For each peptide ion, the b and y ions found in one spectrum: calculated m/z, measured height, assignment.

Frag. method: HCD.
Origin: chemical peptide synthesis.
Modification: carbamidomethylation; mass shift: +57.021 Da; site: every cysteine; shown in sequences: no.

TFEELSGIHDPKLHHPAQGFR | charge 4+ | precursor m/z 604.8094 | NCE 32
175.1190 148 y1
249.1234 298 b2
338.1823 129 y6++
406.7117 190 y7++
429.9072 57 y11+++
475.2412 76 y8++
507.2674 79 y4
513.9358 81 y13+++
531.7832 66 y9++
599.6483 252 y16+++
637.3430 210 y17+++
644.3571 656 y11++
675.3573 999 y6
680.3572 160 y18+++
701.8705 83 y12++
723.3714 425 y19+++
770.4000 340 y13++
812.4162 205 y7
855.4528 224 y15++
898.9688 255 y16++
949.4751 137 y8
955.5108 99 y17++
1287.7069 75 y11

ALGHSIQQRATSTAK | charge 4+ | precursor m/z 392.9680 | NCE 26
147.1128 134 y1
185.1284 60 b2
218.1499 42 y2
319.1976 8 y3
406.2296 22 y4
431.7407 62 y8++
443.2408 380 y12+++
451.2408 63 b13+++
462.2479 999 y13+++
466.2408 6 b5
495.7700 133 y9++
496.2752 82 b9++
499.9426 684 y14+++
507.2773 8 y5
552.3120 166 y10++
578.3144 36 y6
595.8280 791 y11++
625.8336 10 b12++
664.3575 55 y12++
676.3575 12 b13++
692.8682 44 y13++
1062.5803 8 b10

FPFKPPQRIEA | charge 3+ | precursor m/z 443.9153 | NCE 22
245.1284 101 b2
309.1759 81 b5++
405.7271 170 y7++
469.7745 78 y8++
488.2827 7 y4
520.2918 8 b4
543.3087 430 y9++
556.3242 11 b9++
591.8351 999 y10++
616.3413 6 y5
617.3446 125 b5
620.8455 10 b10++
713.3940 38 y6
714.3973 11 b6
810.4468 222 y7
938.5418 6 y8